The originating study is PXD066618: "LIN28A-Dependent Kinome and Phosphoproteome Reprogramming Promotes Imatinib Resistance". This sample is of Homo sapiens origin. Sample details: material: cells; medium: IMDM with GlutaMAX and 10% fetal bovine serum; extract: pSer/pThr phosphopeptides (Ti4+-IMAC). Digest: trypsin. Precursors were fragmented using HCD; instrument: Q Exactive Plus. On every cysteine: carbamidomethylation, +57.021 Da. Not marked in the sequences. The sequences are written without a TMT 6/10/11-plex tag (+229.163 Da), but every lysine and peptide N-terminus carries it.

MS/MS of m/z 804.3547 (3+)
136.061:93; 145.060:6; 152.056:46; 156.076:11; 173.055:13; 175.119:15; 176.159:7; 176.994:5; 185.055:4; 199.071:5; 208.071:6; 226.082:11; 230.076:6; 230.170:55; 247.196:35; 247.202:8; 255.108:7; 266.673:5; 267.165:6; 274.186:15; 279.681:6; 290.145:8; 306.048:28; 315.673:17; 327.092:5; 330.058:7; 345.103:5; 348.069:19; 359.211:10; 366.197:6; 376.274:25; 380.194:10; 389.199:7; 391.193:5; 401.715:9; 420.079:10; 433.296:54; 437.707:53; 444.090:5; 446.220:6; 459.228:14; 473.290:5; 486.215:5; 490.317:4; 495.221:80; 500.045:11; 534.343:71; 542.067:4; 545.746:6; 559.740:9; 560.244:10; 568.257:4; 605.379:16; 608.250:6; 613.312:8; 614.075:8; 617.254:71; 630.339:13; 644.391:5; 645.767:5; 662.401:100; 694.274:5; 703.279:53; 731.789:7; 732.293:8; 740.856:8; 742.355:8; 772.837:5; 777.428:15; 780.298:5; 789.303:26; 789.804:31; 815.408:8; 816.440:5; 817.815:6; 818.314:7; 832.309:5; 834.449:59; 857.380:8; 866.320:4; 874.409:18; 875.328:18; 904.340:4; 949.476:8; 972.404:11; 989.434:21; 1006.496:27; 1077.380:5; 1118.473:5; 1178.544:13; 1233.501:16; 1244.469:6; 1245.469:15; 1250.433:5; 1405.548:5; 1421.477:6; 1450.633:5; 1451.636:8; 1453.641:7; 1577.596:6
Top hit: ERDEDDEDGDGDGDGATGK (99%)
Modifications: only the fixed ones | Precursor error: +0.5 ppm | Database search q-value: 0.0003 | Protein match: Methionine aminopeptidase 2 (METAP2, P50579) | Protein positions: 80-98 | Taxon: Homo sapiens
Marked peaks:
* 145.06 = internal DG-CO
* 173.06 = internal DG
* 230.08 = internal GDG
* 230.17 = whole tag
* 315.67 = b3^2
* 345.10 = internal DGDG
* 359.21 = b1
* 376.27 = y1
* 380.19 = b4^2
* 433.30 = y2
* 437.71 = b5^2
* 486.22 = b6-H2O^2
* 495.22 = b6^2
* 534.34 = y3
* 559.74 = b7^2
* 560.24 = b7^2 13C
* 605.38 = y4
* 608.25 = b8-H2O^2
* 613.31 = b3-NH3
* 617.25 = b8^2
* 630.34 = b3
* 644.39 = y5-H2O
* 645.77 = b9^2
* 662.40 = y5
* 694.27 = b10-H2O^2
* 703.28 = b10^2
* 731.79 = b11^2
* 732.29 = b11^2 13C
* 742.36 = b4-NH3
* 777.43 = y6
* 780.30 = b12-H2O^2
* 789.30 = b12^2
* 789.80 = b12^2 13C
* 816.44 = y7-H2O
* 817.82 = b13^2
* 818.31 = b13^2 13C
* 834.45 = y7
* 857.38 = b5-NH3
* 866.32 = b14-H2O^2
* 874.41 = b5
* 875.33 = b14^2
* 949.48 = y8
* 972.40 = b6-NH3
* 989.43 = b6
* 1006.50 = y9
* 1118.47 = b7
* 1178.54 = y11
* 1233.50 = b8
* 1405.55 = b10
* 1577.60 = b12